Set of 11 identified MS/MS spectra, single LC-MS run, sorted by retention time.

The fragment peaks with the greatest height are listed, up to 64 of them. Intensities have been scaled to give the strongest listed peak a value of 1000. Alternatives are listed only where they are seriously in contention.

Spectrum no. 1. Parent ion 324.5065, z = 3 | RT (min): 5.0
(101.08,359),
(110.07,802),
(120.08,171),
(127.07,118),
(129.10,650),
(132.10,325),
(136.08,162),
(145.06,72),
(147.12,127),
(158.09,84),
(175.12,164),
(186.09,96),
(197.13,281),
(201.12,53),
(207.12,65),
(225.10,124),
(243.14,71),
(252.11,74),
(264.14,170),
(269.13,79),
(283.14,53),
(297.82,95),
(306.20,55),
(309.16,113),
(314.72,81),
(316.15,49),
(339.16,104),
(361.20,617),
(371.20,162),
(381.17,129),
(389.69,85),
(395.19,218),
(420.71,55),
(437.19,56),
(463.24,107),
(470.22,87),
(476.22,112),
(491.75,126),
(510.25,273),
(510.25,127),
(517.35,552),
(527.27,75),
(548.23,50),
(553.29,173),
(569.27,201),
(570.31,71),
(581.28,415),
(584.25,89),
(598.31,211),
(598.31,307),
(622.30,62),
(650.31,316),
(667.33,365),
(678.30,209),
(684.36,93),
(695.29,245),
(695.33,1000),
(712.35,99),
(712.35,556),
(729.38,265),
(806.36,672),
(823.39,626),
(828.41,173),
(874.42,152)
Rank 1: KFHNANQL (95%)
PTMs: none
Intensity explained: 35%
Observed mass: 970.498 Da
Ion assignments:
immonium H	110.07
immonium F	120.08
b3 2+	207.12
y2-NH3	243.14
b4 2+	264.14
b7 2+	420.71
int(HNAN)	437.19
int(FHNA)	470.22
b4-NH3	510.25
b4	527.27
a5	570.31
b5-NH3	581.28
b5	598.31
a6	684.36
b6-NH3	695.33
b6	712.35
b7-NH3	823.39

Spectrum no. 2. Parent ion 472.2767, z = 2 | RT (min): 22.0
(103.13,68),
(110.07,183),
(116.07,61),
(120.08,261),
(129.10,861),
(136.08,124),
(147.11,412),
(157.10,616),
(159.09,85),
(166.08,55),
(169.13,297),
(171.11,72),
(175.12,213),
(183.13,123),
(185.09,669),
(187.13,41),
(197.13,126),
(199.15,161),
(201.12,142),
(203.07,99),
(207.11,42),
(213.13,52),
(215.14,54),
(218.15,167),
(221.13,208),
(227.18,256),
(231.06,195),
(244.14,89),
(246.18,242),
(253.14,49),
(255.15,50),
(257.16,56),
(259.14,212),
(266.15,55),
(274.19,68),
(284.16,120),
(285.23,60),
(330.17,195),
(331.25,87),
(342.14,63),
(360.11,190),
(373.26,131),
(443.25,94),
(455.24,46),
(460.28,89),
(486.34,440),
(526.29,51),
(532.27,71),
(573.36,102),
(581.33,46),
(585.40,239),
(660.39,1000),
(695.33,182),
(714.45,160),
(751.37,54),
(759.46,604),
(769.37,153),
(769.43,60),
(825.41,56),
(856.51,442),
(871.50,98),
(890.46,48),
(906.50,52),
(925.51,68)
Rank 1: SPVSLEIAK (99%)
PTMs: none
Intensity explained: 40%
Observed mass: 942.539 Da
Ion assignments:
y1	147.11
a2	157.10
b2	185.09
y2-NH3	201.12
y2	218.15
b3-H2O	266.15
b3	284.16
y4-NH3	443.25
y4	460.28
int(PVSLE)	526.29
y5	573.36
y6	660.39
y7	759.46
y8	856.51

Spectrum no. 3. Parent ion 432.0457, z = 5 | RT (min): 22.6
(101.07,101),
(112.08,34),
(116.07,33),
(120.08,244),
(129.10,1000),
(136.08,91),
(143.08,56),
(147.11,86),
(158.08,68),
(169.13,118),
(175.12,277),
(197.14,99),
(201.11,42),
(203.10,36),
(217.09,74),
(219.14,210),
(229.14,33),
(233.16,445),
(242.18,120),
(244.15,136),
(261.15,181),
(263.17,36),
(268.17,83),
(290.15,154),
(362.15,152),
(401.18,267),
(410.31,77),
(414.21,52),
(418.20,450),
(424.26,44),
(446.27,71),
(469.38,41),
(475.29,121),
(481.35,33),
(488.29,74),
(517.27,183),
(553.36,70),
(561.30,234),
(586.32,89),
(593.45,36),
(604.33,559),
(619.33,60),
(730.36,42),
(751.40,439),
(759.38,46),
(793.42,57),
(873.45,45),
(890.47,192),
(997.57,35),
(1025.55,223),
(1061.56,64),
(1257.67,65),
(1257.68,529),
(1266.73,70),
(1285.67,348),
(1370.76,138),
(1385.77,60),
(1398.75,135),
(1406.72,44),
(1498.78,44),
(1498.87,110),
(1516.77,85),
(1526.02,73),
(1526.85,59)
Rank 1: IKPVALQIEHHPYLVQDR (90%)
PTMs: none
Intensity explained: 24%
Observed mass: 2155.192 Da
Ion assignments:
immonium Q	101.07
immonium Y	136.08
y1	175.12
int(PVA)	268.17
y2	290.15
y3-NH3	401.18
y3	418.20
y4	517.27
y12-NH3 2+	759.38
y6	793.42
y7-NH3	873.45
y7	890.47
b11	1266.73
y11	1406.72
y12-H2O	1516.77
b13	1526.85

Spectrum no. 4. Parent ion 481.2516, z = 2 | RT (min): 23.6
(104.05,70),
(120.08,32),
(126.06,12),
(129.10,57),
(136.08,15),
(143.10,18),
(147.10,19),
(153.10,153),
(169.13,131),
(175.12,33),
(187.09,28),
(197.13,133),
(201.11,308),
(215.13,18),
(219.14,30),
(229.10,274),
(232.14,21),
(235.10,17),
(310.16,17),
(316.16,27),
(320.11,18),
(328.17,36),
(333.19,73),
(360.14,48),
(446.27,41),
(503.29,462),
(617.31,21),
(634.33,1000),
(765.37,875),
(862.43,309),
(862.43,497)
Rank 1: VPMMGITGR (99%)
PTMs: none
Intensity explained: 86%
Observed mass: 960.489 Da
Ion assignments:
immonium M	104.05
a2	169.13
y1	175.12
b2	197.13
int(PM-CO)	201.11
y4-NH3 2+	215.13
int(PM)	229.10
y2	232.14
b3-H2O	310.16
y3-NH3	316.16
int(MMG)	320.11
b3	328.17
y3	333.19
int(PMM)	360.14
y4	446.27
y5	503.29
y6-NH3	617.31
y6	634.33
y7	765.37
y8	862.43

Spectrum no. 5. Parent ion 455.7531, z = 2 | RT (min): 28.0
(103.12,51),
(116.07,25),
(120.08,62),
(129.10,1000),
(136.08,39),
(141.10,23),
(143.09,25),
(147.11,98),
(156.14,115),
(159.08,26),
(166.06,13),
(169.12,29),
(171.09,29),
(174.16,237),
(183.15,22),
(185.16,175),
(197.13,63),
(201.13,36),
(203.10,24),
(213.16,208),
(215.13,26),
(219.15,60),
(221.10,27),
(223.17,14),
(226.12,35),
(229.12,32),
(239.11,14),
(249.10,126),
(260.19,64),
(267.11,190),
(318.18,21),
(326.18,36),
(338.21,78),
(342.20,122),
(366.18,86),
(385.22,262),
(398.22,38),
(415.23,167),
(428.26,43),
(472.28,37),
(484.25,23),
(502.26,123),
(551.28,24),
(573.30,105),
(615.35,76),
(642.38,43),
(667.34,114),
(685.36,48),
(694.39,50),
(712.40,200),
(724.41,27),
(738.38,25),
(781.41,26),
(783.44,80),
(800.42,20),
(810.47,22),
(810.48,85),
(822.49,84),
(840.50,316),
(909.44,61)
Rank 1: [Gln->pyro-Glu]-QLLASPGNK (90%)
PTMs: cyclisation to pyroglutamate on the N-terminus
Intensity explained: 31%
Observed mass: 909.492 Da
Ion assignments:
y1-H2O	129.10
y1	147.11
a2	197.13
y3	318.18
b3	338.21
y4	415.23
y5-H2O	484.25
y5	502.26
y6	573.30

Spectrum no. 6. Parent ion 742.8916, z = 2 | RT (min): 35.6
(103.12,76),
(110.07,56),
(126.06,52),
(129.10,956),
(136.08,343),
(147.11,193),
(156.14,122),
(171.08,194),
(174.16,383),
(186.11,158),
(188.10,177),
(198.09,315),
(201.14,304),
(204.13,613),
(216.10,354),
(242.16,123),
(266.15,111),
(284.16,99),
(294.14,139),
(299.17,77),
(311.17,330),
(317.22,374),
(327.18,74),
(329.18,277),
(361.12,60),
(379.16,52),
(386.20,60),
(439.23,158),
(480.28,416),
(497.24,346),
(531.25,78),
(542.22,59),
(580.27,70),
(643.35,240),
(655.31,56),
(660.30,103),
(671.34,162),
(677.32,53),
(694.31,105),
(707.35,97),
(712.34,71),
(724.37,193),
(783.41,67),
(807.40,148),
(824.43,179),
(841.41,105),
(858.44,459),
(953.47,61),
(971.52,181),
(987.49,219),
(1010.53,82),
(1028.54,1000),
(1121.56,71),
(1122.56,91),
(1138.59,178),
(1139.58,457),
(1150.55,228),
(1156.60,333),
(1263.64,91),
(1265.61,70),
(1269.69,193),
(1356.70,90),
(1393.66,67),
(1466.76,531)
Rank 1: QSIQGLNTYYLGK (99%)
PTMs: none
Intensity explained: 69%
Observed mass: 1483.769 Da
Ion assignments:
y1-H2O	129.10
immonium Y	136.08
a2	188.10
b2-H2O	198.09
y2	204.13
b2	216.10
int(IQG)	299.17
b3-H2O	311.17
y3	317.22
b3	329.18
int(NTY)	379.16
int(SIQG)	386.20
b4-H2O	439.23
y4	480.28
b5-NH3	497.24
int(NTYY)	542.22
y5	643.35
b7-NH3	724.37
b8-H2O	824.43
y7-NH3	841.41
y7	858.44
y8	971.52
b9-H2O	987.49
y9-H2O	1010.53
y9	1028.54
y10-H2O	1138.59
y10-NH3	1139.58
b10-H2O	1150.55
y10	1156.60
b11-H2O	1263.64
y11	1269.69
y12	1356.70

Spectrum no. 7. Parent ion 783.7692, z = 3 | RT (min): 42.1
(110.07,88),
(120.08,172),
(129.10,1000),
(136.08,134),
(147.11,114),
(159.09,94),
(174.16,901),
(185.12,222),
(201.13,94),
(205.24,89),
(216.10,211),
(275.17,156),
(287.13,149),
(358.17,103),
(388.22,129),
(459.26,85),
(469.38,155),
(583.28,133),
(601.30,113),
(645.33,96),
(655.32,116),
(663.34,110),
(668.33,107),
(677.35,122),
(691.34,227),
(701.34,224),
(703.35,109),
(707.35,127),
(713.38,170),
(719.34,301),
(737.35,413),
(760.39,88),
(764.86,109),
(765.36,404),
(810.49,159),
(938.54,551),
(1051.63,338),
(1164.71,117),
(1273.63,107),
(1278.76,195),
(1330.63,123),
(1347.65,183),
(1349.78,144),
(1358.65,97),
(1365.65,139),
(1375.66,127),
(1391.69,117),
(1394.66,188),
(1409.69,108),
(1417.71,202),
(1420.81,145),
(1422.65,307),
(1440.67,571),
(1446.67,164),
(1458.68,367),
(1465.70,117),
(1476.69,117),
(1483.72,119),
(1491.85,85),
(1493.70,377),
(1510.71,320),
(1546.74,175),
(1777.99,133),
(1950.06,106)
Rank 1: LASQATTNAAAANLLGAHTLAIGAK (99%)
PTMs: none
Intensity explained: 26%
Observed mass: 2348.286 Da
Ion assignments:
immonium H	110.07
y1-H2O	129.10
y1	147.11
y3	275.17
y8	810.49
y10	938.54
y11	1051.63
y12	1164.71
y13	1278.76
y14	1349.78
y15	1420.81
y16	1491.85
y19	1777.99
y21	1950.06

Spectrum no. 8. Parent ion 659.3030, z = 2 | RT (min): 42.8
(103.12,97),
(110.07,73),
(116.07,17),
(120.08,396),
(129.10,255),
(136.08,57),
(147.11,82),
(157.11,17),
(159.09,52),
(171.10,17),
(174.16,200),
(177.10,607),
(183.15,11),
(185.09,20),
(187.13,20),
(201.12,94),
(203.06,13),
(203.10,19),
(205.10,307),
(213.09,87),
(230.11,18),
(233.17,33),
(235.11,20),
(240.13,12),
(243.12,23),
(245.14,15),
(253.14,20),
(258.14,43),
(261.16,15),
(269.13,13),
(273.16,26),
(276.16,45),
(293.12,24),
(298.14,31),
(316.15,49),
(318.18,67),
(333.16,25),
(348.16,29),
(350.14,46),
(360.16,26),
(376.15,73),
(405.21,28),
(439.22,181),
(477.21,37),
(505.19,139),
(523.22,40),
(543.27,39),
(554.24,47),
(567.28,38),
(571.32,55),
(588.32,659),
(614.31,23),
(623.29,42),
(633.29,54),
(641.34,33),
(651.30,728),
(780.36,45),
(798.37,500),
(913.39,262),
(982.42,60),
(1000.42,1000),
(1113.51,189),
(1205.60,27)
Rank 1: GFISDFPDYEK (99%)
PTMs: none
Intensity explained: 76%
Observed mass: 1316.591 Da
Ion assignments:
immonium F	120.08
y1-H2O	129.10
immonium Y	136.08
y1	147.11
a2	177.10
int(PD-CO)	185.09
int(IS)	201.12
b2	205.10
int(PD)	213.09
int(FI-CO)	233.17
y2-H2O	258.14
int(FI)	261.16
y2	276.16
int(YE)	293.12
int(ISD-H2O)	298.14
int(ISD)	316.15
b3	318.18
int(SDF)	350.14
int(DFP)	360.16
int(PDY)	376.15
b4	405.21
y3	439.22
int(PDYE)	505.19
int(FPDY)	523.22
y5-H2O	633.29
y5	651.30
y6-H2O	780.36
y6	798.37
y7	913.39
y8-H2O	982.42
y8	1000.42
y9	1113.51

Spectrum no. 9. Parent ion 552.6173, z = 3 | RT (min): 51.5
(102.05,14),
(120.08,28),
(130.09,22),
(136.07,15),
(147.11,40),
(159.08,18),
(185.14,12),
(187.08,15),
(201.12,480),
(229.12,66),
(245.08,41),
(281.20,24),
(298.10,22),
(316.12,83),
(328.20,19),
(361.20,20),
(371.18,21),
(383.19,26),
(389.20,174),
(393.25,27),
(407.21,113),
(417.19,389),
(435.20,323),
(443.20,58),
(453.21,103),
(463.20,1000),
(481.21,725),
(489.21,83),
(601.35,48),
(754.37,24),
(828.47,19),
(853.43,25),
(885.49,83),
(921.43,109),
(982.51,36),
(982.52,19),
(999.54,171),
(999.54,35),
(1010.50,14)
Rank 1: DIEDAINGNIAHFVK (99%)
PTMs: none
Intensity explained: 21%
Observed mass: 1654.830 Da
Ion assignments:
immonium E	102.05
immonium F	120.08
y1-NH3	130.09
y1	147.11
a2	201.12
y3	393.25
y5	601.35
y7	828.47
y8	885.49
y9-NH3	982.51
y9	999.54

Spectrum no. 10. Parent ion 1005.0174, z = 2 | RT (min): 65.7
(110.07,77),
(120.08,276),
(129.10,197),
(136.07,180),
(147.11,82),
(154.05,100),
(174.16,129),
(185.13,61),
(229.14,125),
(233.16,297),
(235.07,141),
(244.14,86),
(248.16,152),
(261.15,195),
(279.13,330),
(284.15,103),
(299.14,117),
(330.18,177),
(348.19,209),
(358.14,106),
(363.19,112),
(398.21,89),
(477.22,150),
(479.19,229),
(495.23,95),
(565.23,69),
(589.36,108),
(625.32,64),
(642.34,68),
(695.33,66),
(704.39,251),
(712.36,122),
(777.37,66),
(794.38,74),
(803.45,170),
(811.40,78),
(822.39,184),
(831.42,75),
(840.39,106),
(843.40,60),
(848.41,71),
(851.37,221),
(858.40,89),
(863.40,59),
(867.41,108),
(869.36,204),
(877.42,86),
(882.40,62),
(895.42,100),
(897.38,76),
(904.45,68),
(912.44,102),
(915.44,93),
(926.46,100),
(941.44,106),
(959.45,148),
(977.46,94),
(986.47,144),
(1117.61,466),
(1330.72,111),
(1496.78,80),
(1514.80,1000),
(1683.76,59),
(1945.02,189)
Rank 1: FISM[Oxidation]PSNVSNIVDLLDTK (99%)
PTMs: oxidation on M4
Intensity explained: 46%
Observed mass: 2008.020 Da
Ion assignments:
immonium F	120.08
y1-H2O	129.10
y1	147.11
a2	233.16
int(SM[Oxidation])	235.07
y2	248.16
b3-H2O	330.18
b3	348.19
y3	363.19
int(PSNV)	398.21
b4-H2O	477.22
b4	495.23
y5	589.36
y6	704.39
y7	803.45
y15 2+	831.42
y10	1117.61
y12	1330.72
y14-H2O	1496.78
y14	1514.80

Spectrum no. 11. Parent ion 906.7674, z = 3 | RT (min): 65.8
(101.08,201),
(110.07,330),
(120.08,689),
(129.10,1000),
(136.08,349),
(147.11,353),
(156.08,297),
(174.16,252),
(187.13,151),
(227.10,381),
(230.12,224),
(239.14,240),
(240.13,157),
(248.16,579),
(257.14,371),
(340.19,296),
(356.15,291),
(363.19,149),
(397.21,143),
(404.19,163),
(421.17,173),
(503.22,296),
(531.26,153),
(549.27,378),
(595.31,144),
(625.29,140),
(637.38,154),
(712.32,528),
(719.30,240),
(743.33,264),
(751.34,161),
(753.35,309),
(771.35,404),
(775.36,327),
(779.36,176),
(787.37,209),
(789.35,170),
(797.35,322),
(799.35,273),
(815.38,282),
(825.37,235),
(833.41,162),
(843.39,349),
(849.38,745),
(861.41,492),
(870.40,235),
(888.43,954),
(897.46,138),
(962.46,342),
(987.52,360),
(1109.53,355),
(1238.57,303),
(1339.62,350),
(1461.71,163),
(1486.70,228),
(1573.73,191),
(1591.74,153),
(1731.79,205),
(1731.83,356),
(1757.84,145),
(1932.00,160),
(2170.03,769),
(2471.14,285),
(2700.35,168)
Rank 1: KQYEPELVGTSFTEFLHSFDDTK (99%)
PTMs: none
Intensity explained: 52%
Observed mass: 2717.280 Da
Ion assignments:
immonium H	110.07
immonium F	120.08
y1-H2O	129.10
immonium Y	136.08
int(EP)	227.10
b2-NH3	240.13
y2	248.16
int(PEL)	340.19
int(EPE)	356.15
y3	363.19
int(QYE)	421.17
b4-H2O	531.26
b4	549.27
y5	625.29
y6	712.32
b6	775.36
y13 2+	787.37
y7	849.38
y8	962.46
b8	987.52
y9	1109.53
y10	1238.57
y11	1339.62
y12	1486.70
y13	1573.73
y15	1731.79
y19	2170.03
b21	2471.14

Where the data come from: Protease: trypsin.